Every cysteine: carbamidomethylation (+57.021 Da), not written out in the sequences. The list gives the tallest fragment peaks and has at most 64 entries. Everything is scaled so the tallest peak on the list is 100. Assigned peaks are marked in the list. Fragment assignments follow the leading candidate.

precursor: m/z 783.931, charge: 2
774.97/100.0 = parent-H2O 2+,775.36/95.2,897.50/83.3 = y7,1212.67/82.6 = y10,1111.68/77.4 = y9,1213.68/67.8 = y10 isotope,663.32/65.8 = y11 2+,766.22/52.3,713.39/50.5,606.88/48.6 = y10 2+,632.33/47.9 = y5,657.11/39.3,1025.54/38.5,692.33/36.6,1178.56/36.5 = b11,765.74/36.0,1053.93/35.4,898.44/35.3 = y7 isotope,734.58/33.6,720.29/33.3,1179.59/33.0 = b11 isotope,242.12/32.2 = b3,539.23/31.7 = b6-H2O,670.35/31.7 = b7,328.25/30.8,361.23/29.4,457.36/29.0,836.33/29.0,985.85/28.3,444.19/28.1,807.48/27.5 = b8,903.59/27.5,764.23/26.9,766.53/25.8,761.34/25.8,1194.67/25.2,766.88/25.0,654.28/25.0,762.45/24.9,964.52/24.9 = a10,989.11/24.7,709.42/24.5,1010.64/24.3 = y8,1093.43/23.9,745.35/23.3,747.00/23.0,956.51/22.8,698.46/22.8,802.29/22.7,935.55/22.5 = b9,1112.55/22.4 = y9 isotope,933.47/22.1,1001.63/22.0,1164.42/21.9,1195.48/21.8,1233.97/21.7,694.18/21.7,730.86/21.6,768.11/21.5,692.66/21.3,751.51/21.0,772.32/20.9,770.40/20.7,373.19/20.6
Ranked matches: {"GALITTLHQGWLEK": "firm"}
Modified residues: none; Theoretical neutral mass: 1565.8566 Da; Explained intensity: 41%; Measured neutral mass: 1565.847 Da

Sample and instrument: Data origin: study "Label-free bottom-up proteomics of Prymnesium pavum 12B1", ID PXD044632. The origin of the sample is Prymnesium parvum. Conditions of this sample: strain: 12B1; material: lyophilized cell pellet; extract: tryptic peptides (urea/SDS lysate). Enzyme: trypsin. Peptides were fragmented with CID and the spectra were recorded on Orbitrap Fusion. Fragment masses are of low resolution, good to about 0.5 m/z.